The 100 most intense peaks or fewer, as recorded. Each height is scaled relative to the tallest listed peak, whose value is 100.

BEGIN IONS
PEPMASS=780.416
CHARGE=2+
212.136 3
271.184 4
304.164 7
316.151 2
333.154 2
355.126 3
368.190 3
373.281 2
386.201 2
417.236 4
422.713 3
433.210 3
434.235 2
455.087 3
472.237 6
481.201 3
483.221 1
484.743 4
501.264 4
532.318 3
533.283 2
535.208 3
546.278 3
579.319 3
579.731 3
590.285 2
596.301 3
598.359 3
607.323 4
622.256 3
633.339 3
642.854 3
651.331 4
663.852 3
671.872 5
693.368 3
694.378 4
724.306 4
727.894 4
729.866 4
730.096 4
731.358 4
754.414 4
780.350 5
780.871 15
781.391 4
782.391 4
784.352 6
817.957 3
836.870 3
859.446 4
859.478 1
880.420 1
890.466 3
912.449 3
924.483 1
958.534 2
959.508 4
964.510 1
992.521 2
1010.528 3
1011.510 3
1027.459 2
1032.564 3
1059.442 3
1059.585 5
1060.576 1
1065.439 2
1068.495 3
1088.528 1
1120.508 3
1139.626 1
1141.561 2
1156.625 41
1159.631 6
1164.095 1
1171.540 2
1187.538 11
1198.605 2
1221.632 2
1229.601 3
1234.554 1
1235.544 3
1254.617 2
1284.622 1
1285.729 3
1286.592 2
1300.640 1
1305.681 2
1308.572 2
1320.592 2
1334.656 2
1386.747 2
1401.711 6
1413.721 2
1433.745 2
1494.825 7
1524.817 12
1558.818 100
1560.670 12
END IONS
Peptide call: SSTKPTVNEQDLLK [confident, 99%]
Chemical formula: C66H114N18O25
Explained intensity: 18%
Protein: Vacuolar protein sorting-associated protein 4B (Vps4b, P46467)
Protein positions: 419-432
Protein's organism: Mus musculus
Order not fixed by the main ion series: S1-T3, N8-D11
Assigned peaks:
373.281 → y3
859.446 → y7
958.534 → y8
1059.585 → y9
1156.625 → y10
642.854 → y11++
501.264 → b5
1187.538 → b11
1300.640 → b12
1413.721 → b13
598.359 → y5-H2O
727.894 → y13-H2O++
386.201 → b4-H2O

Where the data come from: Sample source (organism): Mus musculus. Recorded for this sample: material: sperm from caudal epididymis; time: 8 weeks old; multiplexed genotypes: Tmem232 knockout and wild type. Digest: trypsin. The spectra were recorded on timsTOF Pro. Fragments with a clear isotope pattern were recalculated as singly charged ions.